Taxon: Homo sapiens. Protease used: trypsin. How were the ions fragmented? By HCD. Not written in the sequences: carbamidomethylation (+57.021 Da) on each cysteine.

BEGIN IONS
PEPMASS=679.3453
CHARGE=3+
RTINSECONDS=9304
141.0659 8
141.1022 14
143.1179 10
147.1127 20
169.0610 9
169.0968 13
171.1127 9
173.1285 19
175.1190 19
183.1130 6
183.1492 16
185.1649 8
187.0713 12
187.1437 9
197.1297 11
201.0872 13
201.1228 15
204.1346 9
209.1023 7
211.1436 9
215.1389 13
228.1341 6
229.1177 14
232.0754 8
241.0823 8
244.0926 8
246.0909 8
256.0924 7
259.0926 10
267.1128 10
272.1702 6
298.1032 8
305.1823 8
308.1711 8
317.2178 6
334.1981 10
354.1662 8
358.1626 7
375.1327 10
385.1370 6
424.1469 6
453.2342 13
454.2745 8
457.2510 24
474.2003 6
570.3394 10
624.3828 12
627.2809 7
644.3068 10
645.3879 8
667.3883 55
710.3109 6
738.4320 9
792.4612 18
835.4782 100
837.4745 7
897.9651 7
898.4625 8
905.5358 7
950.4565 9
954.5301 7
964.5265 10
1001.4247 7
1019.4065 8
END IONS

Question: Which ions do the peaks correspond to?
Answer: 175.1190 is y1 +R | 457.2510 is y4 +GPQ | 570.3394 is y5 +L | 667.3883 is y6 +P | 334.1981 is y6++ | 738.4320 is y7 +A | 835.4782 is y8 +P | 964.5265 is y9 +E | 246.0909 is b2 +MN | 375.1327 is b3 +E | 474.2003 is b4 +V | 644.3068 is b6 +GI | 627.2809 is b6-NH3 | 358.1626 is internal-VEE

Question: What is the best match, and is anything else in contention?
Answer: MNEVGIVEEAEPAPLGPQR
Probability correct: 99%

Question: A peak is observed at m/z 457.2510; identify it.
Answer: You are looking at y4 at m/z 457.2510, which corresponds to the last 4 residues (GPQR), charge 1+.